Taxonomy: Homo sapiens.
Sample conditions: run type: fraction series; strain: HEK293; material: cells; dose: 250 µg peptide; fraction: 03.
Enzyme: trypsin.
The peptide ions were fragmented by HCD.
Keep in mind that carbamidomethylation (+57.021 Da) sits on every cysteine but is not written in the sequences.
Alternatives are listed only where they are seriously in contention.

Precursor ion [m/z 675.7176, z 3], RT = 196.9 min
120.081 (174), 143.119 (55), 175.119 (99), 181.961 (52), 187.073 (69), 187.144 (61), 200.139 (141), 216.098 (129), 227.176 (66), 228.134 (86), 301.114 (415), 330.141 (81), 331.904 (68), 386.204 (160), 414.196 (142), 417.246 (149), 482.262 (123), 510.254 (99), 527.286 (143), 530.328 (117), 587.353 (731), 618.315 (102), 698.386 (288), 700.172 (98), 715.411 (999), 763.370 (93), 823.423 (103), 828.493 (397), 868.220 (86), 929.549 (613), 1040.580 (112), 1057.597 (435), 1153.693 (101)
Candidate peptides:
  GQ[Deamidated]NLLLTNLQTIQGILER - likely
  GQN[Deamidated]LLLTNLQTIQGILER - unlikely
Protein match: Nucleoprotein TPR (TPR, P12270) | Position in protein: 811-828 | Organism: Homo sapiens | Neutral mass: 2024.131 Da
Peaks accounted for for the leading candidate:
y1 +R 175.119
y3 +LE 417.246
y4 +I 530.328
y5 +G 587.353
y6 +Q 715.411
y7 +I 828.493
y8 +T 929.549
y9 +Q 1057.597
b2 +GQ[Deamidated] 187.073
b3 +N 301.114
b4 +L 414.196
b5 +L 527.286
y6-NH3 698.386
y9-NH3 1040.580
b5-NH3 510.254
a4 386.204
internal-NL-CO 200.139
internal-TN 216.098
internal-LL 227.176
internal-NL 228.134